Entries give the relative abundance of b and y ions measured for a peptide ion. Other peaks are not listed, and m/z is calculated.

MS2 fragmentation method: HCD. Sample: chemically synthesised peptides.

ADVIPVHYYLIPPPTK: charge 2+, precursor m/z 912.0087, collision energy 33
147.11	5	y1
187.07	3	b2
248.16	3	y2
286.14	38	b3
345.21	17	y3
399.22	4	b4
442.27	48	y4
496.28	2	b5
539.32	100	y5
586.31	1	b10^2
614.84	10	y10^2
652.40	4	y6
712.90	10	y12^2
732.40	5	b7
765.49	2	y7
769.44	1	y13^2
895.47	8	b8
928.55	6	y8
1058.53	11	b9
1091.61	6	y9
1171.61	19	b10
1228.67	4	y10
1284.70	16	b11
1327.74	1	y11
1424.79	8	y12

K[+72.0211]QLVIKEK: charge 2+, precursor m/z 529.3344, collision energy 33
147.11	14	y1
329.18	58	b2
365.25	3	y6^2
442.27	19	b3
541.33	13	b4
616.40	100	y5
654.42	6	b5
729.49	81	y6

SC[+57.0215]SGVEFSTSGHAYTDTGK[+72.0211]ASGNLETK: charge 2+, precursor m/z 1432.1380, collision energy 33
147.11	20	y1
248.16	92	y2
377.20	32	y3
490.29	36	y4
604.33	24	y5
661.35	79	y6
748.38	100	y7
819.42	90	y8
1076.56	26	y10
1177.61	69	y11
1292.63	23	y12
1393.68	28	y13
1556.74	45	y14

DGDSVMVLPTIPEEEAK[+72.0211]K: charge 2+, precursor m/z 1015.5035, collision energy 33
147.11	10	y1
173.06	5	b2
288.08	7	b3
347.23	8	y2
375.11	13	b4
474.18	12	b5
547.31	9	y4
605.22	15	b6
676.35	9	y5
704.29	13	b7
902.45	84	y7
1015.53	14	y8
1116.58	7	y9
1213.63	100	y10
1326.72	28	y11
1425.78	9	y12
1556.82	8	y13

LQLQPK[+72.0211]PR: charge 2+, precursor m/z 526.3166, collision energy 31
175.12	13	y1
242.15	91	b2
272.17	18	y2
285.17	7	y4^2
349.20	2	y5^2
355.23	15	b3
405.75	1	y6^2
469.77	1	y7^2
472.29	3	y3
483.29	4	b4
569.34	100	y4
697.40	24	y5
780.46	1	b6
810.48	74	y6
877.51	1	b7
938.54	2	y7

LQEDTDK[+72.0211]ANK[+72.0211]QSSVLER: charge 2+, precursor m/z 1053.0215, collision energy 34
175.12	45	y1
242.15	51	b2
304.16	21	y2
371.19	13	b3
417.25	39	y3
486.22	9	b4
516.31	12	y4
603.35	20	y5
690.38	60	y6
702.29	7	b6
818.44	46	y7
902.41	5	b7
973.45	4	b8
1018.55	46	y8
1132.60	86	y9
1203.63	100	y10
1403.75	46	y11
1518.78	26	y12
1619.82	23	y13
1734.85	22	y14
1863.89	19	y15

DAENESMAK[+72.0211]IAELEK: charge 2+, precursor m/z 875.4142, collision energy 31
147.11	68	y1
187.07	93	b2
276.16	39	y2
316.11	51	b3
389.24	52	y3
430.16	25	b4
487.28	9	y8^2
518.28	49	y4
559.20	53	b5
589.32	100	y5
646.23	7	b6
660.84	1	y11^2
702.40	78	y6
777.27	2	b7
782.38	2	y13^2
848.31	11	b8
902.52	41	y7
973.56	85	y8
1048.43	12	b9
1104.60	49	y9
1191.63	71	y10
1320.67	18	y11
1434.71	17	y12

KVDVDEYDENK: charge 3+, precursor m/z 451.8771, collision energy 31
131.08	2	y2^2
147.11	41	y1
228.17	7	b2
253.12	9	y4^2
261.16	33	y2
334.65	11	y5^2
343.20	27	b3
343.67	1	b6^2
390.20	18	y3
442.27	34	b4
482.72	2	b8^2
505.23	100	y4
557.29	58	b5
604.26	1	b10^2
668.29	53	y5
686.34	37	b6
797.33	9	y6
849.40	1	b7
912.36	3	y7
964.43	1	b8

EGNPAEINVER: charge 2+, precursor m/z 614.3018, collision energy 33
175.12	16	y1
187.07	10	b2
301.11	13	b3
304.16	9	y2
398.17	1	b4
403.23	5	y3
464.25	54	y8^2
469.20	1	b5
517.27	32	y4
630.36	47	y5
759.40	63	y6
830.44	46	y7
927.49	100	y8
1041.53	2	y9
1098.55	2	y10

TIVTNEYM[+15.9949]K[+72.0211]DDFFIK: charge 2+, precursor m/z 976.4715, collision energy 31
147.11	100	y1
215.14	76	b2
260.20	11	y2
314.21	43	b3
407.27	7	y3
415.26	30	b4
566.27	2	y8^2
669.36	11	y5
784.39	7	y6
821.40	3	b7
903.42	7	b14^2
984.50	26	y7
1131.54	1	y8
1294.60	4	y9
1638.74	1	y12